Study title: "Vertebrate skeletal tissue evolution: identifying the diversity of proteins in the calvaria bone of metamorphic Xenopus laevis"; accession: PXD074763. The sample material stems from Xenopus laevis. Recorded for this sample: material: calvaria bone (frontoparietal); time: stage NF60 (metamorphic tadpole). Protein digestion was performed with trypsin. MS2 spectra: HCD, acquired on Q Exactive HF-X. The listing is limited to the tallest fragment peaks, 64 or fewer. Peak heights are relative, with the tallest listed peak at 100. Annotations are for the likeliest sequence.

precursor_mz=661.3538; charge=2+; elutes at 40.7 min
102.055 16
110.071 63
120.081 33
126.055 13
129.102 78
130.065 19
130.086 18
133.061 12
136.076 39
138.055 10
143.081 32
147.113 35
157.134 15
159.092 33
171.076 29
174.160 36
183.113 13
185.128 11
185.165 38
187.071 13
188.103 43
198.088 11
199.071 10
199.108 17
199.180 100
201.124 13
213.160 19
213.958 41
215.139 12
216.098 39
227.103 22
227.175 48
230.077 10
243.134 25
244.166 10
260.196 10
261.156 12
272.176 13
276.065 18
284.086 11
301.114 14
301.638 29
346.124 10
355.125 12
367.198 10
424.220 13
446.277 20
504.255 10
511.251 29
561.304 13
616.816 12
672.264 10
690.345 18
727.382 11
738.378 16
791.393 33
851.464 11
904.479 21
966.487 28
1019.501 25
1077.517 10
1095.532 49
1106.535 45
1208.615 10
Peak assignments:
y1 147.113
y2 261.156
y3 424.220
y4 511.251
y6 738.378
y7 851.464
y8 966.487
y9 1095.532
y10 1208.615
b2 227.175
y1-H2O 129.102
y1-NH3 130.086
y9-H2O 1077.517
a2 199.180
E immonium 102.055
Y immonium 136.076
Top candidate: LLEDLNLSYNK - near certain, 99%
Molecular formula: C59H96N14O20; Monoisotopic mass: 1320.6925 Da; Backbone bonds with an ion: 9 of 10; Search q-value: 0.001; Precursor neutral mass: 1320.693 Da